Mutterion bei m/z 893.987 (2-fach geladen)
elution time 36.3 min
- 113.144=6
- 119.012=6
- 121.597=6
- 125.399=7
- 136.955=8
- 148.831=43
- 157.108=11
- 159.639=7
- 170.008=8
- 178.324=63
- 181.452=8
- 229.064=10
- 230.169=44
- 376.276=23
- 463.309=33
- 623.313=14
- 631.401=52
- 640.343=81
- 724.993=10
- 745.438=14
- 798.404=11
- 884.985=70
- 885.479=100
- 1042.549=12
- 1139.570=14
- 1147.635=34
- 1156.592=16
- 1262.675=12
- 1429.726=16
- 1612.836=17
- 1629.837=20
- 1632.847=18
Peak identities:
230.169  tag ion
376.276  y1
463.309  y2
623.313  b6-17
631.401  y4
640.343  b6
745.438  y5
798.404  b8
884.985  precursor-18(2+)
885.479  precursor-17(2+)
1042.549  b10
1139.570  b11-17
1147.635  y9
1156.592  b11
1262.675  y10
1612.836  y14-18
Candidate: RPISADSAIMNPASK[TMT6plex], probability 99%
Theoretical neutral mass: 1785.9610 Da | Share of listed intensity explained: 69% | Backbone bonds with an ion: 7 of 14 | From protein: Clathrin heavy chain 1 (CLTC, Q00610) | Residues: 64-78 | Neutral mass: 1785.959 Da | Order not fixed by the main ion series: R1-A5, S7-A8, I9-M10, P12-A13

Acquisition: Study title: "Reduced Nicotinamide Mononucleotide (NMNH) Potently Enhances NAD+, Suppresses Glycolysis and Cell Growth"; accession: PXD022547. Species: Homo sapiens. Experimental condition: material: cultured cells. Proteins were digested with trypsin. Instrument: Orbitrap Fusion Lumos (fragmentation by HCD).